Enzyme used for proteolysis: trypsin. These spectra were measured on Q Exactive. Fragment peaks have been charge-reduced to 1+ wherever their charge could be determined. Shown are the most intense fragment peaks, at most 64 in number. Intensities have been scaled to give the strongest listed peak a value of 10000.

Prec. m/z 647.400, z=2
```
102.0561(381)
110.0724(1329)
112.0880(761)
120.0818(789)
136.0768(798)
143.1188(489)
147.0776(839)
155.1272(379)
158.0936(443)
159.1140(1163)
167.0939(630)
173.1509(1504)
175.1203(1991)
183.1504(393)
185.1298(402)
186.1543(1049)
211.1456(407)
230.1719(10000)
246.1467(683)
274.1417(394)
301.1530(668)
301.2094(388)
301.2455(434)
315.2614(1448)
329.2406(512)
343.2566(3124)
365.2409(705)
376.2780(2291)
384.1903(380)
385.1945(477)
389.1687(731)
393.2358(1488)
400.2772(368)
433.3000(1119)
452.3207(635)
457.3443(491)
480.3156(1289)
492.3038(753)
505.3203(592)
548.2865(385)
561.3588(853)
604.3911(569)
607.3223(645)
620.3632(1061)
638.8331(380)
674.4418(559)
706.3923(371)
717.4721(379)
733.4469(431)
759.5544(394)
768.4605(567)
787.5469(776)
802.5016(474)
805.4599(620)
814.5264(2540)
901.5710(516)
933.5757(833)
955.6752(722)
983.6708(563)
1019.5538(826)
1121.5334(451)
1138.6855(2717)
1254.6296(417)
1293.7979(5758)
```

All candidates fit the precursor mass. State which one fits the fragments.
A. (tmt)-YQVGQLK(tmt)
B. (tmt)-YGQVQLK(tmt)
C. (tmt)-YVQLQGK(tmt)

Which one? C, (tmt)-YVQLQGK(tmt). Ion matches (b and y): 5 for A, 3 for B and 10 for C.

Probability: 0.99
Peak labels:
immonium Y	136.0768
whole tag	230.1719
a1	365.2409
y1	376.2780
b1	393.2358
y2	433.3000
b2	492.3038
y3	561.3588
b3	620.3632
y4	674.4418
b4	733.4469
y5	802.5016
y6	901.5710
prec	1293.7979